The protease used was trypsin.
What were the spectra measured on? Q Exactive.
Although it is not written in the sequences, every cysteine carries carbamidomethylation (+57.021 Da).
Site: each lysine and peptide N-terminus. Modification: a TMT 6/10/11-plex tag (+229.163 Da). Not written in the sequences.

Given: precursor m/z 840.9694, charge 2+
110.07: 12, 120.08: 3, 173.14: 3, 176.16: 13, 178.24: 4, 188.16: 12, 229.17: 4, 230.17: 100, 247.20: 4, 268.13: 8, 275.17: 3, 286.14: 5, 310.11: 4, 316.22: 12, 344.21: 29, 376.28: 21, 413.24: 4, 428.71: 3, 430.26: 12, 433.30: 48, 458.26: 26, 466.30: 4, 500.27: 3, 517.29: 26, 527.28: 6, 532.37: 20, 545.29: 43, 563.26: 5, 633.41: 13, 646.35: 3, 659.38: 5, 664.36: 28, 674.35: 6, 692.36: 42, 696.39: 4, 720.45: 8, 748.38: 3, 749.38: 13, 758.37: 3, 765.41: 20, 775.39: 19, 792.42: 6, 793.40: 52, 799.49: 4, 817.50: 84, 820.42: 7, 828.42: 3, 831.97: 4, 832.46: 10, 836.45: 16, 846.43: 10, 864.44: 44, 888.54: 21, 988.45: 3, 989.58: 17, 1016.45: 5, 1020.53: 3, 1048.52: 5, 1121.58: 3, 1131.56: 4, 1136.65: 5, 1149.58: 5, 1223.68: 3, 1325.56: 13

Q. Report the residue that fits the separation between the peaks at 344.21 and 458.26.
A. That is a gap of 114.05, so it matches asparagine (N) (residue mass 114.04).

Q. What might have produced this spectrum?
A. NNSFTAPSTVGK [0.99]

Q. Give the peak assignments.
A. 230.17 is tag ion, 817.50 is y6, 793.40 is b5, 433.30 is y2, 864.44 is b6, 545.29 is b3, 692.36 is b4, 344.21 is b1, 664.36 is a4, 517.29 is a3, 458.26 is b2, 376.28 is y1, 888.54 is y7, 532.37 is y3, 765.41 is a5, 775.39 is b5-H2O, 989.58 is y8, 836.45 is a6, 633.41 is y4, 430.26 is a2, 316.22 is a1, 832.46 is precursor-NH3²⁺, 846.43 is b6-H2O, 720.45 is y5, 268.13 is internal PST-H2O, 674.35 is b4-H2O, 527.28 is b3-H2O, 1149.58 is b9, 1136.65 is y9, 1048.52 is b8, 286.14 is internal PST, 799.49 is y6-H2O, 831.97 is precursor-H2O²⁺, 1131.56 is b9-H2O, 1223.68 is y10, 1020.53 is a8, 1121.58 is a9

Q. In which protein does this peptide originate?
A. Poly(A)-specific ribonuclease PARN (PARN, O95453), residues 555 to 566.

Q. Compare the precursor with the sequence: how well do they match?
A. Theoretical m/z 840.9697; mass error -0.3 ppm.